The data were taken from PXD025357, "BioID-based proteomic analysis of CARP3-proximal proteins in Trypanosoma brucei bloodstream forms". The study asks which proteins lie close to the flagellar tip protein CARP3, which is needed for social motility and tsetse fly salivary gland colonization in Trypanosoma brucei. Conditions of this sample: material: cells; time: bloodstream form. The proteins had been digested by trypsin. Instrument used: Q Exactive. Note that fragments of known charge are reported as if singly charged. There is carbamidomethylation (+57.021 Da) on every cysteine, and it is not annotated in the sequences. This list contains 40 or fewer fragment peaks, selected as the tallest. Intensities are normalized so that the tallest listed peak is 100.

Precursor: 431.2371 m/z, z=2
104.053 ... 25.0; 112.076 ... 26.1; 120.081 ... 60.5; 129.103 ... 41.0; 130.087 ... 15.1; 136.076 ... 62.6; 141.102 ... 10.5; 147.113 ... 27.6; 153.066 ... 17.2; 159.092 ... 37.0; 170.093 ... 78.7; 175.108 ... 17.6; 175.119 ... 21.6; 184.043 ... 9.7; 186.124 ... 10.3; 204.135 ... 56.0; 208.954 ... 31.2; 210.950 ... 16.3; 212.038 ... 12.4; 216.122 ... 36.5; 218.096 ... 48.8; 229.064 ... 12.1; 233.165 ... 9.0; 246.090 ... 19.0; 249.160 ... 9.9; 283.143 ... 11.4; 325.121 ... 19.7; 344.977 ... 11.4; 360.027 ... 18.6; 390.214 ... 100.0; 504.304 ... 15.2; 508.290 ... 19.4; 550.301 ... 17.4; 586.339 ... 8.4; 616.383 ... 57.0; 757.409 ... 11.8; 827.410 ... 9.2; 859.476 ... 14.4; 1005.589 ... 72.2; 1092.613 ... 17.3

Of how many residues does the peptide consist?
Number of residues: 7.

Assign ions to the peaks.
147.113 (y1), 204.135 (y2), 390.214 (y3), 616.383 (y5), 246.090 (b2), 129.103 (y1-H2O), 130.087 (y1-NH3), 186.124 (y2-H2O), 229.064 (b2-NH3), 218.096 (a2), 104.053 (imm. M), 159.092 (imm. W)

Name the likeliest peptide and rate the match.
NMILWGK [99%]

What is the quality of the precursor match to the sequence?
The theoretical value, m/z 431.2362, yields a relative error of +2.1 ppm.